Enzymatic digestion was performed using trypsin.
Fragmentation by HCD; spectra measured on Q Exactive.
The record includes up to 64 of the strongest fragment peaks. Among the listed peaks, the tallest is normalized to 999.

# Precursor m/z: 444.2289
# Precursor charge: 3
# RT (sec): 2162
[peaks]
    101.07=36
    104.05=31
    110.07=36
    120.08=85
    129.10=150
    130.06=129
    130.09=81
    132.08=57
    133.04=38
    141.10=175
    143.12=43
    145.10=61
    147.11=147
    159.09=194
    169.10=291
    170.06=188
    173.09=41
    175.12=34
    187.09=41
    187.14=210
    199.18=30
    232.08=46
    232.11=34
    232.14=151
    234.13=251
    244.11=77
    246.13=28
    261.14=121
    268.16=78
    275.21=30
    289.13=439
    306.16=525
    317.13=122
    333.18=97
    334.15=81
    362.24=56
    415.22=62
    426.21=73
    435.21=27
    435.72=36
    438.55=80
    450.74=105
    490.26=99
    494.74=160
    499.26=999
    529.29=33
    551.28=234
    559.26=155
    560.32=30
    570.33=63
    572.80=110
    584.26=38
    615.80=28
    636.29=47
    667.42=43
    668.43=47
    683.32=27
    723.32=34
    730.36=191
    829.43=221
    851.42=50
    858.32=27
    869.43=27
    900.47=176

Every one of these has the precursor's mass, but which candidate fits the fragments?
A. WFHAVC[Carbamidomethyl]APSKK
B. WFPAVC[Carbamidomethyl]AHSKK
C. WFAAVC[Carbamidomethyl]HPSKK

WFPAVC[Carbamidomethyl]AHSKK, labeled B. The b and y ion matches total 6 for A, 12 for B and 6 for C.

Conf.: 0.99
Fragment assignments:
- 147.11: y1
- 275.21: y2
- 362.24: y3
- 570.33: y5
- 730.36: y6
- 829.43: y7
- 415.22: y7²⁺
- 900.47: y8
- 450.74: y8²⁺
- 499.26: y9²⁺
- 333.18: y9³⁺
- 572.80: y10²⁺
- 334.15: b2
- 129.10: y1-H2O
- 130.09: y1-NH3
- 490.26: y9-H2O²⁺
- 306.16: a2
- 438.55: parent-NH3³⁺
- 141.10: internal PA-CO
- 169.10: internal PA
- 232.08: internal C[Carbamidomethyl]A
- 268.16: internal PAV
- 636.29: internal PAVC[Carbamidomethyl]AH
- 110.07: H immonium
- 120.08: F immonium
- 133.04: C(cam) immonium
- 159.09: W immonium